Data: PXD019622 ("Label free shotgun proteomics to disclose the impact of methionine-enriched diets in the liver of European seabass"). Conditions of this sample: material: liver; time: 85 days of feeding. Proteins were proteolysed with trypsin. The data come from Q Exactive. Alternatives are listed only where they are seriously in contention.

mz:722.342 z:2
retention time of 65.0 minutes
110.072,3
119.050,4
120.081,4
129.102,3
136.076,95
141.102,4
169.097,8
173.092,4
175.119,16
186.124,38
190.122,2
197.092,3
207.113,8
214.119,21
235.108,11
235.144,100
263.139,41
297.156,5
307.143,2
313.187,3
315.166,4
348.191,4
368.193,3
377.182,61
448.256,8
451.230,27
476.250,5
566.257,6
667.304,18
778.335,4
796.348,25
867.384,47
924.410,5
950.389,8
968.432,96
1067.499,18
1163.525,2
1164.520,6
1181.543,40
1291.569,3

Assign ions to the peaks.
120.081 (immonium F), 136.076 (immonium Y), 173.092 (TA internal), 175.119 (y1), 186.124 (VN-CO internal), 214.119 (VN internal), 235.144 (a2), 263.139 (b2), 297.156 (NVT-H2O internal), 313.187 (VNV internal), 315.166 (NVT internal), 377.182 (b3), 448.256 (a4), 451.230 (y3), 476.250 (b4), 566.257 (y4), 667.304 (y5), 778.335 (y6-H2O), 796.348 (y6), 867.384 (y7), 968.432 (y8), 1067.499 (y9), 1163.525 (y10-H2O), 1164.520 (y10-NH3), 1181.543 (y10)

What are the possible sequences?
#1 YVNVTAETDFER, almost certain, 99%

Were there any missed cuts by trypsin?
Zero missed sites.

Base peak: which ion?
It is a2 at m/z 235.144: the first 2 residues (YV), charge 1+, minus CO.

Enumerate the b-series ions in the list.
b2, b3 and b4.